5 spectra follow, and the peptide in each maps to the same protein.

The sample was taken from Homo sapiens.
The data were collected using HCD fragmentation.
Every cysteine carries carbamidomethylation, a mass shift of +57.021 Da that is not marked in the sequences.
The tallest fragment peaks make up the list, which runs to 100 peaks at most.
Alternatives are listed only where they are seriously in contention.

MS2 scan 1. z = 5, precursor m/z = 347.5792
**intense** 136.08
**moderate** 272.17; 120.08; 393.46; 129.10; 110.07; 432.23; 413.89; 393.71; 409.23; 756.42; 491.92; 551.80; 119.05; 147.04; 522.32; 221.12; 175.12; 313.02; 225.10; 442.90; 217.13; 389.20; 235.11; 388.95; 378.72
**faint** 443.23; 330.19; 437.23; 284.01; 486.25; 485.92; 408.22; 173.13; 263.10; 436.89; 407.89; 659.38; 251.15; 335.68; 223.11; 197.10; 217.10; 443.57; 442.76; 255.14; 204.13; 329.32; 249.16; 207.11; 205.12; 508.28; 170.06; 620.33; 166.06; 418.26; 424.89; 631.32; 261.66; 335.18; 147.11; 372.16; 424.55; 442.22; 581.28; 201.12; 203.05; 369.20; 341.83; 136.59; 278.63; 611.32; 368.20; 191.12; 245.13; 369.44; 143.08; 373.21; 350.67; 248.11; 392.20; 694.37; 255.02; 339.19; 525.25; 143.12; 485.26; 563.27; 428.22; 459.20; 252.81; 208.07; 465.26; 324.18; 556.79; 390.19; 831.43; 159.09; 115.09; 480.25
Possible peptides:
1. YPFSHSMKPHLHPR	99%
Peak assignments:
110.07  immonium H
120.08  immonium F
136.08  immonium Y
136.59  y2^2
175.12  y1
197.10  internal SH-CO
205.12  y3^2
217.13  internal PF-CO
225.10  internal SH
245.13  internal PF
251.15  internal HL
252.81  y6^3
255.14  y2-NH3
261.66  y4^2
272.17  y2
330.19  y5^2
339.19  y8^3
368.20  y9^3
372.16  internal FSH
378.72  y6^2
392.20  y3-NH3
409.23  y3
413.89  y10^3
442.76  y7^2
442.90  y11^3
485.26  internal PHLH
491.92  y12^3
508.28  y8^2
522.32  y4
551.80  y9^2
611.32  y10-H2O^2
620.33  y10^2
659.38  y5
756.42  y6

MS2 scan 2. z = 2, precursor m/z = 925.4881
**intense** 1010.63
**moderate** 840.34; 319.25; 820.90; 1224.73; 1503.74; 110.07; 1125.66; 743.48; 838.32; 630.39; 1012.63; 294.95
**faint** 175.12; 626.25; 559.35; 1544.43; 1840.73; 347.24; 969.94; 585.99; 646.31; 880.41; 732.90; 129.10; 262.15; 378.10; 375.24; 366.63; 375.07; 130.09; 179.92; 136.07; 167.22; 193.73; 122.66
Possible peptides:
1. (carb)-Q(deam)RHCVDPAVIAAIISR	99%
Peak assignments:
110.07  immonium H
175.12  y1
262.15  y2
375.24  y3
559.35  y5
626.25  b4
630.39  y6
646.31  b11^2
743.48  y7
840.34  b6
1010.63  y10
1125.66  y11
1224.73  y12

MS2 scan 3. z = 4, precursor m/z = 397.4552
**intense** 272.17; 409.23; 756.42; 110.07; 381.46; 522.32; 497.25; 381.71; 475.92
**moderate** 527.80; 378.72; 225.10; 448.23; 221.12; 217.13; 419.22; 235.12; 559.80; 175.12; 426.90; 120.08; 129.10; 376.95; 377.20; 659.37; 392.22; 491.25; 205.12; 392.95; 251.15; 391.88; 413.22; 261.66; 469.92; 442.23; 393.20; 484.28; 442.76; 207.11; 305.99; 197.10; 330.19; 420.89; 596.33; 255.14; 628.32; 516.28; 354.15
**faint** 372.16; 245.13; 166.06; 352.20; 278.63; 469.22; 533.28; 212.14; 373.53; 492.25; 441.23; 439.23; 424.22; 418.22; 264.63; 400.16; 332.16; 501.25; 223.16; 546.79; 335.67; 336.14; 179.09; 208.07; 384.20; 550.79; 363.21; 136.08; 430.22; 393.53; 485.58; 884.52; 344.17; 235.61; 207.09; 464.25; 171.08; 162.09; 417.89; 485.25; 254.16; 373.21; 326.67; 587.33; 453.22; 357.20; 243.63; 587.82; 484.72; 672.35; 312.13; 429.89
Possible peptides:
1. PFSHSM(ox)KPHLHPR	99%
Peak assignments:
110.07  immonium H
120.08  immonium F
175.12  y1
197.10  internal SH-CO
205.12  y3^2
207.09  internal SH-H2O
217.13  a2
223.16  internal HL-CO
225.10  internal SH
235.12  internal PH
245.13  b2
251.15  internal HL
254.16  y2-H2O
255.14  y2-NH3
261.66  y4^2
272.17  y2
278.63  b5^2
312.13  internal SHS
330.19  y5^2
332.16  b3
363.21  internal KPH
373.53  y9^3
378.72  y6^2
381.46  parent-CH4SO^4
381.71  parent-CH4SO^4+i
392.95  parent-H2O^4
393.20  parent-NH3^4
393.53  b10^3
409.23  y3
419.22  y10^3
441.23  a4
442.76  y7^2
448.23  y11^3
469.22  b4
484.28  y8-CH4SO^2
497.25  y12^3
516.28  y8^2
522.32  y4
527.80  y9-CH4SO^2
550.79  y9-H2O^2
559.80  y9^2
596.33  y10-CH4SO^2
628.32  y10^2
659.37  y5
756.42  y6
884.52  y7

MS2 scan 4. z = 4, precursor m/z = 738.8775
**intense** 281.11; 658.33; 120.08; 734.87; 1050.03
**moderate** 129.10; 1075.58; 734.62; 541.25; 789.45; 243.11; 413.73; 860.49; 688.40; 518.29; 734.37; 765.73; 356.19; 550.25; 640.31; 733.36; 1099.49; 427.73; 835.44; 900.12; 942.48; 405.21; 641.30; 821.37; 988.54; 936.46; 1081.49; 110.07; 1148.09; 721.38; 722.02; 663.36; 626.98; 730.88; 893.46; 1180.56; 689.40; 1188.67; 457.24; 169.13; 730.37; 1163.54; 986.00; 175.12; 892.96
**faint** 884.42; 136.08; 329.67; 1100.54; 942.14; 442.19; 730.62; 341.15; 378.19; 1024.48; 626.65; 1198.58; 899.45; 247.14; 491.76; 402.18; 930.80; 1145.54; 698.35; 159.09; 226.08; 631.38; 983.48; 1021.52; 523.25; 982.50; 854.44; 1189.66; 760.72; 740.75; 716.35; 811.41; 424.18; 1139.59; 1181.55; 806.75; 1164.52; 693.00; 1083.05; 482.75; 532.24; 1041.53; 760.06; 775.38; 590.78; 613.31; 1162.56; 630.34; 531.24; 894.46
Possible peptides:
1. KQTYHPVGAWDSKEHLSQATGILTER	99%
Peak assignments:
110.07  immonium H
120.08  b2-H2O^2
136.08  immonium Y
159.09  immonium W
175.12  y1
329.67  b5^2
378.19  b6^2
402.18  internal TYH
405.21  y3
427.73  b7^2
482.75  b9-H2O^2
491.76  b9^2
518.29  y4
626.65  b16^3
630.34  a5
631.38  y5
640.31  b5-H2O
641.30  b5-NH3
658.33  b5
663.36  y12^2
688.40  y6
698.35  b18^3
722.02  b19^3
734.37  parent-H2O^4
734.62  parent-NH3^4
734.87  parent-NH3^4+i
765.73  y21^3
789.45  y7
811.41  y22^3
835.44  y15^2
854.44  b7
860.49  y8
892.96  y16^2
893.46  b8-H2O
894.46  b8-NH3
899.45  y24^3
942.14  y25^3
942.48  y25^3+i
982.50  b9
986.00  y17^2
988.54  y9
1021.52  y18^2
1041.53  y19-NH3^2
1050.03  y19^2
1075.58  y10
1139.59  y21-NH3^2
1148.09  y21^2
1188.67  y11

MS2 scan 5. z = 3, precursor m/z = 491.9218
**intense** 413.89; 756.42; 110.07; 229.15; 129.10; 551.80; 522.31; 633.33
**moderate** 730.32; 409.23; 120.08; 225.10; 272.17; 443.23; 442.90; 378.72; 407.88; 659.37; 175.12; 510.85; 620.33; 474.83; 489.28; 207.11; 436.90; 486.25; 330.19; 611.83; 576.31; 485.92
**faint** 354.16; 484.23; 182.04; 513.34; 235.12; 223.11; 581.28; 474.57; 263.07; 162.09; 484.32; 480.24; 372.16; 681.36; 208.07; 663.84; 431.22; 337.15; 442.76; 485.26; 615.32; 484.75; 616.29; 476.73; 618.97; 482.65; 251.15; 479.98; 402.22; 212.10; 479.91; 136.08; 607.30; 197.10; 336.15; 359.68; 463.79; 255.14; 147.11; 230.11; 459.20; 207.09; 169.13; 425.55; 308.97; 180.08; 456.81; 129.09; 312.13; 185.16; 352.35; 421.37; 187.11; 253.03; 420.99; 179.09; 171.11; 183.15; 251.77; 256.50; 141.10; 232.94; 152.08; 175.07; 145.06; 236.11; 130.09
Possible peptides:
1. FSHSMKPHLHPR	99%
Peak assignments:
110.07  immonium H
120.08  immonium F
175.12  y1
197.10  internal SH-CO
207.09  internal SH-H2O
207.11  a2
225.10  internal SH
235.12  internal PH
251.15  internal HL
255.14  y2-NH3
272.17  y2
312.13  internal SHS
330.19  y5^2
354.16  b3-H2O
359.68  b6^2
372.16  b3
378.72  y6^2
409.23  y3
413.89  y10^3
442.76  y7^2
442.90  y11^3
443.23  y11^3+i
459.20  b4
476.73  b8^2
485.26  internal PHLH
485.92  parent-H2O^3
486.25  parent-NH3^3
522.31  y4
551.80  y9^2
611.83  y10-NH3^2
620.33  y10^2
659.37  y5
663.84  y11^2
756.42  y6

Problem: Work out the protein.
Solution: Lysozyme g-like protein 2 (LYG2, Q86SG7).

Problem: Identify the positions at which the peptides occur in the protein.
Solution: YPFSHSMKPHLHPR (21-34), PFSHSMKPHLHPR (22-34), FSHSMKPHLHPR (23-34), QRHCVDPAVIAAIISR (89-104), KQTYHPVGAWDSKEHLSQATGILTER (130-155).

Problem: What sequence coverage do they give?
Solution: 56 of its 212 residues (26%).